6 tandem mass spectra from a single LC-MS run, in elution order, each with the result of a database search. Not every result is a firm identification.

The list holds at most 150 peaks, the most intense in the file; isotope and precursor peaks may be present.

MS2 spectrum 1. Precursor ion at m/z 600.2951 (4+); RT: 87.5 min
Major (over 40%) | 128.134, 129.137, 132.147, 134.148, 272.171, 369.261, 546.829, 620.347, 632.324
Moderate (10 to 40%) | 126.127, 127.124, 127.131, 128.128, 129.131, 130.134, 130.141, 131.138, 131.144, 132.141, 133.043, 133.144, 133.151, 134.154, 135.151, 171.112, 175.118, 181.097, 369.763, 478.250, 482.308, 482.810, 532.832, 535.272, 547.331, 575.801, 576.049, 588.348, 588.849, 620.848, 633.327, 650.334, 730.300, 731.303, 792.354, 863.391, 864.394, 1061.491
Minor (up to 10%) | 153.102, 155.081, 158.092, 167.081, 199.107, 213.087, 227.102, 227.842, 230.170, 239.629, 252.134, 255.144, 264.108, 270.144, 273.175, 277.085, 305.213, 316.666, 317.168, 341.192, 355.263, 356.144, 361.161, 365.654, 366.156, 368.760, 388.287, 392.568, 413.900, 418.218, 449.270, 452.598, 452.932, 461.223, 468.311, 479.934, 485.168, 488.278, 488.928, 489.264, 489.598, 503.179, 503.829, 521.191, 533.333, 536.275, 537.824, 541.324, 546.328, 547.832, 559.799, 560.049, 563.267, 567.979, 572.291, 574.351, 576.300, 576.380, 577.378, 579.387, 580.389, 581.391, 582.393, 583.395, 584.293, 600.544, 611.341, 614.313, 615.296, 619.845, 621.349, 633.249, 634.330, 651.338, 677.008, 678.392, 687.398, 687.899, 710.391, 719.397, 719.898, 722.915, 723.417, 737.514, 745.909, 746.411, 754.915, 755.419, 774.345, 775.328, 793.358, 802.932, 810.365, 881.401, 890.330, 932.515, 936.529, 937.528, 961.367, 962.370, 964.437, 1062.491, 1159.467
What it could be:
#1 (tmtpro)-K(tmtpro)PEEM(ox)PTAC(cam)PGHS(ph)PR, secure
Mods: a TMTpro tag on the N-terminus, a TMTpro tag on K1, oxidation on M5, carbamidomethylation on C9 and phosphorylation on S13
Matched intensity: 82%
Bond coverage: 10 of 14
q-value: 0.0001
Fragment assignments: 126.13 reporter ion, 127.12 reporter ion, 127.13 reporter ion, 128.13 reporter ion, 128.13 reporter ion, 129.13 reporter ion, 129.14 reporter ion, 130.13 reporter ion, 130.14 reporter ion, 131.14 reporter ion, 131.14 reporter ion, 132.14 reporter ion, 132.15 reporter ion, 133.04 immonium C(cam), 133.14 reporter ion, 133.15 reporter ion, 134.15 reporter ion, 134.15 reporter ion, 135.15 reporter ion, 155.08 internal PG, 158.09 y1-17, 171.11 internal PT-28, 175.12 y1, 181.10 internal PT-18, 199.11 internal PT, 227.10 internal PE, 239.63 y4-98^2, 252.13 internal PTA-18, 255.14 y2-17, 270.14 internal PTA, 272.17 y2, 273.18 y2+i, 277.09 internal EM(ox), 305.21 whole tag, 316.67 y6-98^2, 317.17 y6-98^2+i, 341.19 y3-98, 356.14 internal PEE, 365.65 y6^2, 366.16 y6^2+i, 369.26 b1^2, 369.76 b1^2+i, 478.25 y4-98, 482.31 b3^2, 482.81 b3^2+i, 503.18 internal PEEM(ox), 535.27 y5-98, 536.28 y5-98+i, 537.82 b4-18^2, 546.83 b4^2, 547.33 b4^2+i, 547.83 b4^2+2i, 575.80 prec-98^4, 576.05 prec-98^4+i, 576.30 prec-98^4+2i, 584.29 prec-64^4, 611.34 b5-18^2, 620.35 b5^2, 620.85 b5^2+i, 621.35 b5^2+2i, 632.32 y6-98, 633.25 y5, 633.33 y6-98+i, 634.33 y6-98+2i, 710.39 b7-18^2, 719.40 b7^2, 719.90 b7^2+i, 730.30 y6, 731.30 y6+i, 737.51 b1, 745.91 b8-18^2, 746.41 b8-18^2+i, 754.92 b8^2, 755.42 b8^2+i, 792.35 y7-98, 793.36 y7-98+i, 863.39 y8-98, 864.39 y8-98+i, 890.33 y7, 961.37 y8, 962.37 y8+i, 964.44 y9-98, 1061.49 y10-98, 1062.49 y10-98+i, 1159.47 y10

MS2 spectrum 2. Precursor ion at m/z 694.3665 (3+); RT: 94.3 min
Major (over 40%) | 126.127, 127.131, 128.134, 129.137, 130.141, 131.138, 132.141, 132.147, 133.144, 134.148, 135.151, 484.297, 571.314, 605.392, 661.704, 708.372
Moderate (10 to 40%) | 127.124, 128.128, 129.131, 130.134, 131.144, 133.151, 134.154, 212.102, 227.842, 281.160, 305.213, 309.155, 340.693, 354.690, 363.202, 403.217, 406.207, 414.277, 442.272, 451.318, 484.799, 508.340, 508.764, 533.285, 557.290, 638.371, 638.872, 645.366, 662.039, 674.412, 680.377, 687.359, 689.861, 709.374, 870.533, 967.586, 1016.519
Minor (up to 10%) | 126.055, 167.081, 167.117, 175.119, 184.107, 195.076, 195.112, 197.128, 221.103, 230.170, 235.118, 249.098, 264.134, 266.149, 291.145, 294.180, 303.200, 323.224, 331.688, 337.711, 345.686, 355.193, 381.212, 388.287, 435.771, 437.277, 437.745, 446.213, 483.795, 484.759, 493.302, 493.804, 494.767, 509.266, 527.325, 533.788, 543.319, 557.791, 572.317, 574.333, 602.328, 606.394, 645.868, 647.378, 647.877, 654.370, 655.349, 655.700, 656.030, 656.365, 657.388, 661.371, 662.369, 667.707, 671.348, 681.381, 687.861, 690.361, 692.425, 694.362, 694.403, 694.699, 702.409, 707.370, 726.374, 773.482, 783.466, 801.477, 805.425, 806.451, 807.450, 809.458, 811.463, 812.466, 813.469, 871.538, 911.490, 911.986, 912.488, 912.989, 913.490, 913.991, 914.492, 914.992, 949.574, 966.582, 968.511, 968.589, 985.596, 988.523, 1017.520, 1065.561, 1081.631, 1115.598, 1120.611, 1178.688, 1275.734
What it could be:
#1 (tmtpro)-HEHPPNPPVS(ph)PGK(tmtpro), secure
Mods: a TMTpro tag on the N-terminus, phosphorylation on S10 and a TMTpro tag on K13
Matched intensity: 84%
Bond coverage: 10 of 12
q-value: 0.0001
Fragment assignments: 126.13 reporter ion, 127.12 reporter ion, 127.13 reporter ion, 128.13 reporter ion, 128.13 reporter ion, 129.13 reporter ion, 129.14 reporter ion, 130.13 reporter ion, 130.14 reporter ion, 131.14 reporter ion, 131.14 reporter ion, 132.14 reporter ion, 132.15 reporter ion, 133.14 reporter ion, 133.15 reporter ion, 134.15 reporter ion, 134.15 reporter ion, 135.15 reporter ion, 167.12 internal PP-28, 184.11 internal PN-28, 195.11 internal PP, 197.13 internal PV, 212.10 internal PN, 235.12 internal HP, 294.18 internal PPV, 303.20 y3^2, 305.21 whole tag, 309.16 internal PPN, 337.71 y4-98^2, 345.69 b3-18^2, 354.69 b3^2, 355.19 b3^2+i, 403.22 b4^2, 406.21 internal PPNP, 414.28 a1, 435.77 y6-98^2, 442.27 b1, 446.21 internal HPPN, 451.32 y1, 484.30 y7-98^2, 484.76 y6^2, 484.80 y7-98^2+i, 508.34 y2, 508.76 b6^2, 509.27 b6^2+i, 533.29 y7^2, 533.79 y7^2+i, 543.32 a2, 557.29 b7^2, 557.79 b7^2+i, 571.31 b2, 572.32 b2+i, 602.33 internal PPNPPV, 605.39 y3, 606.39 y3+i, 638.37 y10-98^2, 638.87 y10-98^2+i, 655.35 b9^2, 661.70 prec-98^3, 662.04 prec-98^3+i, 662.37 prec-98^3+2i, 674.41 y4-98, 680.38 a3, 681.38 a3+i, 687.36 y10^2, 687.86 y10^2+i, 689.86 b10-98^2, 690.36 b10-98^2+i, 694.36 prec^3, 694.70 prec^3+i, 708.37 b3, 709.37 b3+i, 773.48 y5-98, 805.43 b4, 870.53 y6-98, 871.54 y6-98+i, 967.59 y7-98, 968.51 y6, 968.59 y7-98+i, 988.52 a6, 1016.52 b6, 1017.52 b6+i, 1065.56 y7, 1081.63 y8-98, 1178.69 y9-98, 1275.73 y10-98

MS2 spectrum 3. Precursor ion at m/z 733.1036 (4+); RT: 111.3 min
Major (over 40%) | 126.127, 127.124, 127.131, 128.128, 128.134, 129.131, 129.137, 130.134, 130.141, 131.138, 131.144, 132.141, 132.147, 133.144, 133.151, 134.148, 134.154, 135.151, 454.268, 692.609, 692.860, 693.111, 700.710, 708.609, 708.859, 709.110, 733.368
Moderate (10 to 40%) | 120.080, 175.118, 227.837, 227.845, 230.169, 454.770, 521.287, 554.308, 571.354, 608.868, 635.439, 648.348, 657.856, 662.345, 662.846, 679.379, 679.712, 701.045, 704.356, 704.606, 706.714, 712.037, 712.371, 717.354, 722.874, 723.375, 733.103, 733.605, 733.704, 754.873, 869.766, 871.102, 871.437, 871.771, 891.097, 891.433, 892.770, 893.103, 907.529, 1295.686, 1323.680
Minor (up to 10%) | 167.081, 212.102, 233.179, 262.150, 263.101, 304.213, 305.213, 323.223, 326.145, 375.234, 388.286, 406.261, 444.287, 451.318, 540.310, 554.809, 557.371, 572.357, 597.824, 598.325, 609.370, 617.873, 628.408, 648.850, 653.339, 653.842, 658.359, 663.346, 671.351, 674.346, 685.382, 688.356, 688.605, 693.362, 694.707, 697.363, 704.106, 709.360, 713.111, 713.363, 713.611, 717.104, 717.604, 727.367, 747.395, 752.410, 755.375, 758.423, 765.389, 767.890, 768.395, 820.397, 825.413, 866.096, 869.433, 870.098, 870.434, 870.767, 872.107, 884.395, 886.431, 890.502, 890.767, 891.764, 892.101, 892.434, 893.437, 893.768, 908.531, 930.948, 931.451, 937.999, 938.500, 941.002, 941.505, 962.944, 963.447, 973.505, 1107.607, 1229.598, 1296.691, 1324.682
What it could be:
#1 (tmtpro)-RIAFDAESEPNNSS(ph)GSM(ox)EK(tmtpro)R, outside chance
#2 (tmtpro)-RIAFDAESEPNNSSGS(ph)M(ox)EK(tmtpro)R, outside chance
#3 (tmtpro)-RIAFDAESEPNNS(ph)SGSM(ox)EK(tmtpro)R, outside chance
The site of the modification is ambiguous.
Fragment assignments (best match): 120.08 immonium F, 126.13 reporter ion, 127.12 reporter ion, 127.13 reporter ion, 128.13 reporter ion, 128.13 reporter ion, 129.13 reporter ion, 129.14 reporter ion, 130.13 reporter ion, 130.14 reporter ion, 131.14 reporter ion, 131.14 reporter ion, 132.14 reporter ion, 132.15 reporter ion, 133.14 reporter ion, 133.15 reporter ion, 134.15 reporter ion, 134.15 reporter ion, 135.15 reporter ion, 175.12 y1, 304.21 y2^2, 305.21 whole tag, 323.22 b3^2, 326.15 internal PNN, 454.27 b5^2, 454.77 b5^2+i, 554.31 b7^2, 554.81 b7^2+i, 557.37 b2-17, 597.82 b8^2, 598.33 b8^2+i, 628.41 b3-17, 653.34 b9-18^2, 653.84 b9-18^2+i, 662.35 b9^2, 662.85 b9^2+i, 663.35 b9^2+2i, 708.61 prec-98^4, 708.86 prec-98^4+i, 709.11 prec-98^4+2i, 709.36 prec-98^4+3i, 717.10 prec-64^4, 717.35 prec-64^4+i, 717.60 prec-64^4+2i, 733.10 prec^4, 754.87 y11-98^2, 755.38 y11-98^2+i, 767.89 b11^2, 768.40 b11^2+i, 890.50 b5-17, 907.53 b5, 908.53 b5+i, 962.94 y15-98^2, 963.45 y15-98^2+i, 1107.61 b7, 1295.69 a9, 1296.69 a9+i, 1323.68 b9, 1324.68 b9+i

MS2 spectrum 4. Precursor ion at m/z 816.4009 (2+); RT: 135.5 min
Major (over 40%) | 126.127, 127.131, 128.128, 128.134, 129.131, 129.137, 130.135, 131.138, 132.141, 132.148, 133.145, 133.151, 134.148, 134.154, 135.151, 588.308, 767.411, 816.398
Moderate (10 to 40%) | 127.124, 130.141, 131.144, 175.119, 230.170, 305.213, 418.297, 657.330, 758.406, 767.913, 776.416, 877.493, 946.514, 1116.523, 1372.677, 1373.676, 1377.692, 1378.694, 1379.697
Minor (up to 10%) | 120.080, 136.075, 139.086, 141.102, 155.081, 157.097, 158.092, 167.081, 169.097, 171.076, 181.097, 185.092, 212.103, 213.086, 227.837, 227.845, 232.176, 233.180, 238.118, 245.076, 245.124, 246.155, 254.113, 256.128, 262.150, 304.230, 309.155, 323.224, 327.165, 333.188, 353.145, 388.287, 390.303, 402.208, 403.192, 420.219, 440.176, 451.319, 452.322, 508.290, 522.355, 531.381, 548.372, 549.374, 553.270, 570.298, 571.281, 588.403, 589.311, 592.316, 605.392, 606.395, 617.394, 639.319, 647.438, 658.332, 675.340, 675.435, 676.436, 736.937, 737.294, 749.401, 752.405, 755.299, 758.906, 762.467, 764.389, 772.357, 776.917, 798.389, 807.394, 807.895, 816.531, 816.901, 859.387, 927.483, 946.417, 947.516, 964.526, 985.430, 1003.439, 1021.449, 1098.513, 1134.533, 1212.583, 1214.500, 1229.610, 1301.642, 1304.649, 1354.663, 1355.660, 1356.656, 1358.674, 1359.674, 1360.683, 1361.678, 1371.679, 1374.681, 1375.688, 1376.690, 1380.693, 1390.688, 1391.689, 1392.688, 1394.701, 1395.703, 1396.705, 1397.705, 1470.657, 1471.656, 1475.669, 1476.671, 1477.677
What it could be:
#1 (tmtpro)-LLGSSDS(ph)PASASR, secure
Mods: a TMTpro tag on the N-terminus and phosphorylation on S7
Matched intensity: 79%
Bond coverage: 11 of 12
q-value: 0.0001
Fragment assignments: 126.13 reporter ion, 127.12 reporter ion, 127.13 reporter ion, 128.13 reporter ion, 128.13 reporter ion, 129.13 reporter ion, 129.14 reporter ion, 130.14 reporter ion, 130.14 reporter ion, 131.14 reporter ion, 131.14 reporter ion, 132.14 reporter ion, 132.15 reporter ion, 133.15 reporter ion, 133.15 reporter ion, 134.15 reporter ion, 134.15 reporter ion, 135.15 reporter ion, 141.10 internal PA-28, 158.09 y1-17, 169.10 internal PA, 175.12 y1, 238.12 internal PAS-18, 245.12 y2-17, 256.13 internal PAS, 262.15 y2, 305.21 whole tag, 327.17 internal PASA, 333.19 y3, 390.30 a1, 402.21 y4-18, 403.19 y4-17, 418.30 b1, 420.22 y4, 531.38 b2, 570.30 y6-18, 571.28 y6-17, 588.31 y6, 588.40 b3, 589.31 y6+i, 647.44 a4, 657.33 y7-98, 658.33 y7-98+i, 675.44 b4, 676.44 b4+i, 737.29 y7-18, 762.47 b5, 767.41 prec-98^2, 767.91 prec-98^2+i, 772.36 y8-98, 807.39 prec-18^2, 807.90 prec-18^2+i, 816.40 prec^2, 816.90 prec^2+i, 859.39 y9-98, 877.49 b6, 946.42 y10-98, 946.51 b7-98, 947.52 b7-98+i, 1003.44 y11-98, 1116.52 y12-98, 1212.58 b9, 1214.50 y12

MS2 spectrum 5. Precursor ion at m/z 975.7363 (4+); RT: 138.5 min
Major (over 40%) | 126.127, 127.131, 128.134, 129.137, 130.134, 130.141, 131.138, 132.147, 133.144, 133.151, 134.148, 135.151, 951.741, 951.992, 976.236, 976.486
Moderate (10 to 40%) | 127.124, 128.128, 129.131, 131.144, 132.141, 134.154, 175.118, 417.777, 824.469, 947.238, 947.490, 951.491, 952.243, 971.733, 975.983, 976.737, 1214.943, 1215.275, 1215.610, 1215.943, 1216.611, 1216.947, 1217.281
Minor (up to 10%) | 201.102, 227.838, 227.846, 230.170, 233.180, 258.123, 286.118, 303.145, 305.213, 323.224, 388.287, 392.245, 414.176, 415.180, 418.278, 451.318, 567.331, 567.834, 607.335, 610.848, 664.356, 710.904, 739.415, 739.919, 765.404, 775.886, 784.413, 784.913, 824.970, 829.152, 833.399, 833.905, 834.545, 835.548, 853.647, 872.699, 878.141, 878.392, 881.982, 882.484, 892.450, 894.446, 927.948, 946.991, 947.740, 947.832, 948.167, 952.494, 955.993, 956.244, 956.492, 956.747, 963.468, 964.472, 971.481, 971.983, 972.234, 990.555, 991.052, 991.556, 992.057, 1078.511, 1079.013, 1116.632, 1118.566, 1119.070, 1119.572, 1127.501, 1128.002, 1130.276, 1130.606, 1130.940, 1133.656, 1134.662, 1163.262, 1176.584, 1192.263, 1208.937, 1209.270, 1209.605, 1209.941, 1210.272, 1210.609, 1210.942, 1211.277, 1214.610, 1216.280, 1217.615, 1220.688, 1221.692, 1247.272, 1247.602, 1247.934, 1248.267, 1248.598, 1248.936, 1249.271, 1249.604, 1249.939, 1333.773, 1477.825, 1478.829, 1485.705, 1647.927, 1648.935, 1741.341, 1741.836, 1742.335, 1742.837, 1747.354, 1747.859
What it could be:
#1 (tmtpro)-SSQGTES(ph)GK(tmtpro)DSEQENGLGSLSPSDLNK(tmtpro)R, probable
Mods: a TMTpro tag on the N-terminus, phosphorylation on S7, a TMTpro tag on K9 and a TMTpro tag on K27
Matched intensity: 56%
Bond coverage: 15 of 27
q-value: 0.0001
Fragment assignments: 126.13 reporter ion, 127.12 reporter ion, 127.13 reporter ion, 128.13 reporter ion, 128.13 reporter ion, 129.13 reporter ion, 129.14 reporter ion, 130.13 reporter ion, 130.14 reporter ion, 131.14 reporter ion, 131.14 reporter ion, 132.14 reporter ion, 132.15 reporter ion, 133.14 reporter ion, 133.15 reporter ion, 134.15 reporter ion, 134.15 reporter ion, 135.15 reporter ion, 175.12 y1, 305.21 whole tag, 392.25 b1, 417.78 y4^2, 418.28 y4^2+i, 567.33 y7^2, 567.83 y7^2+i, 607.34 b3, 610.85 y8^2, 664.36 b4, 710.90 y10^2, 739.42 y11^2, 739.92 y11^2+i, 765.40 b5, 775.89 b9^2, 784.41 b10-98^2, 784.91 b10-98^2+i, 824.47 y13^2, 824.97 y13^2+i, 833.40 b10^2, 833.91 b10^2+i, 834.55 y4, 835.55 y4+i, 892.45 b12-98^2, 894.45 b6, 963.47 b7-98, 964.47 b7-98+i, 971.48 prec-17^4, 971.73 prec-17^4+i, 971.98 prec-17^4+2i, 972.23 prec-17^4+3i, 1116.63 y7-17, 1133.66 y7, 1134.66 y7+i, 1220.69 y8, 1221.69 y8+i, 1333.77 y9, 1477.83 y11, 1478.83 y11+i, 1647.93 y13, 1648.94 y13+i

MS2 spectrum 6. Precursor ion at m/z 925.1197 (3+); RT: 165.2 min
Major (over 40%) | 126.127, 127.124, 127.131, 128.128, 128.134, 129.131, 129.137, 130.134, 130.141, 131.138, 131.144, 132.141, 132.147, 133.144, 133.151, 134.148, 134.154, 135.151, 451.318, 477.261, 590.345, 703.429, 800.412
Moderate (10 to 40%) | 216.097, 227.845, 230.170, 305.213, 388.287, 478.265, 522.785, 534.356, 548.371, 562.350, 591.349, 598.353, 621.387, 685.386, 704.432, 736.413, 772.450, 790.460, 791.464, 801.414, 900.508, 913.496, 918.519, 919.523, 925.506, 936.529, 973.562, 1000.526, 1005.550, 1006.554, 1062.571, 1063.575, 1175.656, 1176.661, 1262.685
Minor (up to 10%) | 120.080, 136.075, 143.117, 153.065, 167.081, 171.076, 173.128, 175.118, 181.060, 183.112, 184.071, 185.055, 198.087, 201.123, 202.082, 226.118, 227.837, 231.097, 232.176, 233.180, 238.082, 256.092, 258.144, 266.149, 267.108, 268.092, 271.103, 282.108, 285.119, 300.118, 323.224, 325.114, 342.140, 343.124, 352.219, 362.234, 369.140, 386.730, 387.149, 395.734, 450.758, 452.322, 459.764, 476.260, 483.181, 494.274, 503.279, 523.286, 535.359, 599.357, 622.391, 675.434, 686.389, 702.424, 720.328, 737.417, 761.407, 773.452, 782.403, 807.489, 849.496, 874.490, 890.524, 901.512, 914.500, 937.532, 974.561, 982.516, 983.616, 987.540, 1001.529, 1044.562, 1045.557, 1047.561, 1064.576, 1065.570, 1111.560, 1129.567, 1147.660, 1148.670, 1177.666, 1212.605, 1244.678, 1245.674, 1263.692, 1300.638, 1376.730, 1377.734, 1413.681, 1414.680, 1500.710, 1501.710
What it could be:
#1 (tmtpro)-GDIISQSGLSNST(ph)ESLDSM(ox)K(tmtpro), favoured
#2 (tmtpro)-GDIISQSGLSNS(ph)TESLDSM(ox)K(tmtpro), outside chance
The site of the modification is ambiguous.
Fragment assignments (best match): 126.13 reporter ion, 127.12 reporter ion, 127.13 reporter ion, 128.13 reporter ion, 128.13 reporter ion, 129.13 reporter ion, 129.14 reporter ion, 130.13 reporter ion, 130.14 reporter ion, 131.14 reporter ion, 131.14 reporter ion, 132.14 reporter ion, 132.15 reporter ion, 133.14 reporter ion, 133.15 reporter ion, 134.15 reporter ion, 134.15 reporter ion, 135.15 reporter ion, 173.13 internal IS-28, 183.11 internal IS-18, 184.07 internal SN-18, 198.09 internal SQ-18, 201.12 internal IS, 202.08 internal SN, 216.10 internal SQ, 258.14 internal SGL, 305.21 whole tag, 362.23 b1, 451.32 y1, 452.32 y1+i, 477.26 b2, 478.27 b2+i, 534.36 y2-64, 535.36 y2-64+i, 562.35 a3, 590.35 b3, 591.35 b3+i, 598.35 y2, 599.36 y2+i, 621.39 y3-64, 622.39 y3-64+i, 675.43 a4, 685.39 y3, 686.39 y3+i, 703.43 b4, 704.43 b4+i, 736.41 y4-64, 737.42 y4-64+i, 772.45 b5-18, 773.45 b5-18+i, 782.40 y4-18, 790.46 b5, 791.46 b5+i, 800.41 y4, 801.41 y4+i, 849.50 y5-64, 890.52 a6, 900.51 b6-18, 901.51 b6-18+i, 913.50 y5, 914.50 y5+i, 918.52 b6, 919.52 b6+i, 936.53 y6-64, 937.53 y6-64+i, 982.52 y6-18, 987.54 b7-18, 1000.53 y6, 1001.53 y6+i, 1005.55 b7, 1006.55 b7+i, 1044.56 b8-18, 1045.56 b8-18+i, 1062.57 b8, 1063.58 b8+i, 1064.58 b8+2i, 1065.57 y7-64, 1111.56 y7-18, 1129.57 y7, 1147.66 a9, 1148.67 a9+i, 1175.66 b9, 1176.66 b9+i, 1177.67 b9+2i, 1212.61 y8-98, 1244.68 b10-18, 1245.67 b10-18+i, 1262.69 b10, 1263.69 b10+i, 1376.73 b11, 1377.73 b11+i, 1413.68 y10-98, 1414.68 y10-98+i, 1500.71 y11-98, 1501.71 y11-98+i

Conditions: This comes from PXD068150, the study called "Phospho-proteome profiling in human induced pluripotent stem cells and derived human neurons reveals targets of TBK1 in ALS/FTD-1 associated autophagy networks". The sample is from Homo sapiens. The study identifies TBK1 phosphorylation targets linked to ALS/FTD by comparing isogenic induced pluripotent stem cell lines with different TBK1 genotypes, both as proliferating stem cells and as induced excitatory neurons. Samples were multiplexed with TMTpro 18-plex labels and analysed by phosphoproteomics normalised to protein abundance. enzyme=trypsin. Fragmentation was done with HCD.